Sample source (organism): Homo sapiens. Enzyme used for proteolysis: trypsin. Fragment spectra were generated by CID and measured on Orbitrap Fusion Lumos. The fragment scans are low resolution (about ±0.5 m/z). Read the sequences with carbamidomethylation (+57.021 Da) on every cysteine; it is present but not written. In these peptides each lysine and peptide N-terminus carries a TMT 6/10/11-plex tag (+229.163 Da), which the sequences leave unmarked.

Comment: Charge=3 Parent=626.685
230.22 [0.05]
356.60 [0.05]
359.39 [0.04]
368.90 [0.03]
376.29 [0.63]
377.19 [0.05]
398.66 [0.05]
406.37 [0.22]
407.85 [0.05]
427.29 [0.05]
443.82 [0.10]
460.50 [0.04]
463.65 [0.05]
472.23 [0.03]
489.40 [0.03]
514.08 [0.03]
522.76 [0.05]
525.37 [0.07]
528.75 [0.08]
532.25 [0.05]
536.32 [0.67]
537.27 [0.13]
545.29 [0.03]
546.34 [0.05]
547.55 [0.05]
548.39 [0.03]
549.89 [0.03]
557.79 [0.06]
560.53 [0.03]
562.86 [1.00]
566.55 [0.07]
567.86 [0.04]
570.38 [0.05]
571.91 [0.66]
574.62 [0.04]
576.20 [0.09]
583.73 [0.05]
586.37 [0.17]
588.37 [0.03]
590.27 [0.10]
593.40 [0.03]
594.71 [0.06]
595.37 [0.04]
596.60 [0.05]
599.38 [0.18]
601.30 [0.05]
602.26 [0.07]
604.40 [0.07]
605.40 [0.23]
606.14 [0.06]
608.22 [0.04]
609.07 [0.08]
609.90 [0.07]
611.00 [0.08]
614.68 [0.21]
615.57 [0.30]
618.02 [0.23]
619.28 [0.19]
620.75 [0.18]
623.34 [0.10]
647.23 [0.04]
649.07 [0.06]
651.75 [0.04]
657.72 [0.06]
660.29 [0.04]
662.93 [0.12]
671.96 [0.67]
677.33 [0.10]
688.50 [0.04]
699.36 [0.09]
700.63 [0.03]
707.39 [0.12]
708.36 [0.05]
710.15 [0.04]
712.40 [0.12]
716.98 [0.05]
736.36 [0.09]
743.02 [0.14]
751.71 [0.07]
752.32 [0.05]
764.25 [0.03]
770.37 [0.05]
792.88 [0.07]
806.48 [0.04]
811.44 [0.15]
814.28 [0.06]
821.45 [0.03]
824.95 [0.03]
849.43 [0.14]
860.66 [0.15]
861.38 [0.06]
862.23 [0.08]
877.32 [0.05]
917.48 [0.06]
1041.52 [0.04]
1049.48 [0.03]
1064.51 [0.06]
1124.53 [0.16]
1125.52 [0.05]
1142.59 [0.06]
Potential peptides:
#1 AANILVS[Formyl]DTLSCK | high
PTMs: formylation on S7
Formula: C75[13C]8H142N18[15N]2O26S
Matched intensity: 52%
Backbone bonds with an ion: 8 of 12
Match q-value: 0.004
Order taken from the database: A1-I4, S7-D8
Fragment assignments: 376.29 is y1 | 377.19 is y1 13C | 406.37 is b6^2+ | 536.32 is y2 | 537.27 is y2 13C | 562.86 is b9-H2O^2+ | 571.91 is b9^2+ | 599.38 is b4 | 605.40 is y3-H2O | 619.28 is b10-H2O^2+ | 620.75 is p-H2O^3+ | 623.34 is y3 | 662.93 is b11-H2O^2+ | 671.96 is b11^2+ | 712.40 is b5 | 736.36 is y4 | 743.02 is b12-H2O^2+ | 811.44 is b6 | 1041.52 is b8 | 1142.59 is b9